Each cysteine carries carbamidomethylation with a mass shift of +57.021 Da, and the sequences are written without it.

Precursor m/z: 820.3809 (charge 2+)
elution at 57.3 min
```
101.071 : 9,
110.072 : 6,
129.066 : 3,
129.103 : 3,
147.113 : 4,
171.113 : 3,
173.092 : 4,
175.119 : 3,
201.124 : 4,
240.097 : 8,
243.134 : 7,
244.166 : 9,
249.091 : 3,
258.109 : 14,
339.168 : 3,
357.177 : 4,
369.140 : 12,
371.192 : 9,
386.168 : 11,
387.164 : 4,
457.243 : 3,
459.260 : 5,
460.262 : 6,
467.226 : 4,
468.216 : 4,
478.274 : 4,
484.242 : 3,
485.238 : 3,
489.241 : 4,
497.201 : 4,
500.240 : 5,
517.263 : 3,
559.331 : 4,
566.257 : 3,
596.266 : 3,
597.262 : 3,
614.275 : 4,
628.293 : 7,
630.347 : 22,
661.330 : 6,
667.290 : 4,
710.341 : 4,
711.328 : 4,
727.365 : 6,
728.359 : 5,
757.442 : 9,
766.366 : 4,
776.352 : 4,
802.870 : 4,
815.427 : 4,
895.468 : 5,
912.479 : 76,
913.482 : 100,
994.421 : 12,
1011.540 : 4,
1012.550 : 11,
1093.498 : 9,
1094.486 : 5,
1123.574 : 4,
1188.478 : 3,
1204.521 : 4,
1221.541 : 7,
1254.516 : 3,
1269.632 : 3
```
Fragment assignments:
- y1 +R, 175.12
- y4 +GQE, 489.24
- y6 +TA, 661.33
- y7 +D, 776.35
- y8 +W(+31.99), 994.42
- y9 +V, 1093.50
- y10 +Q, 1221.54
- b2 +VA, 171.11
- y10-NH3, 1204.52
- a3, 244.17
- imm(Q), 101.07
Rank 1: VATM(+15.99)QVW(+31.99)DTAGQER
How sure: possible
Next best: -
Observed mass: 1638.747 Da

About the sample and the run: The protease here was trypsin. Which fragmentation method? HCD.